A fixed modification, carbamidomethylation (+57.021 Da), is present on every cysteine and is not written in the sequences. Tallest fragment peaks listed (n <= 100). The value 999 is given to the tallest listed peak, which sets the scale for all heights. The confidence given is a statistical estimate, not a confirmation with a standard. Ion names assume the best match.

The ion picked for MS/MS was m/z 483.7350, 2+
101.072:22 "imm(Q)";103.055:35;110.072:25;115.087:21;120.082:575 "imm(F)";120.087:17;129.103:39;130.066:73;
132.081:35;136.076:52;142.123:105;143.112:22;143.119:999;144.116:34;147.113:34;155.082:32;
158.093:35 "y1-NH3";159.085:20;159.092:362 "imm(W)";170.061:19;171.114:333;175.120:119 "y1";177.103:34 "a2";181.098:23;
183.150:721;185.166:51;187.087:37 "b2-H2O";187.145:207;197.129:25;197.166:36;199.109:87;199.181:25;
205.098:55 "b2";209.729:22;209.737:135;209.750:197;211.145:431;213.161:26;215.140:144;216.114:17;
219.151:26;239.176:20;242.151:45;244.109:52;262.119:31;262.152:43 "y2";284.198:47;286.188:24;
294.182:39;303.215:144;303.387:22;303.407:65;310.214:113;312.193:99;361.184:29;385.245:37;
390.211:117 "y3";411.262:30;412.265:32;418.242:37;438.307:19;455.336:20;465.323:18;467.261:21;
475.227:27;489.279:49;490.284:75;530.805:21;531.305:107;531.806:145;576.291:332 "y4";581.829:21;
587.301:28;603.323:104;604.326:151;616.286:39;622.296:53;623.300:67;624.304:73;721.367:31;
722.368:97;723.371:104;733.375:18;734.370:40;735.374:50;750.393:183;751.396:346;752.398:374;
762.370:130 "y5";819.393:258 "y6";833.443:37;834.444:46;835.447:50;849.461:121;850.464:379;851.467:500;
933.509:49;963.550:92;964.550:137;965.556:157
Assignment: FGWWQSR [99%]
Mods: none; Elemental formula: C47H59N13O10; Observed mass: 965.455 Da

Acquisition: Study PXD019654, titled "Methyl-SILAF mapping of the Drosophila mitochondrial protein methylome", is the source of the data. The analysed material came from Drosophila melanogaster. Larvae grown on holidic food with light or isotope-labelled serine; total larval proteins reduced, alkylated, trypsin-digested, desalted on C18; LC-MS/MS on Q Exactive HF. The digestion used trypsin. Fragmentation mode: HCD.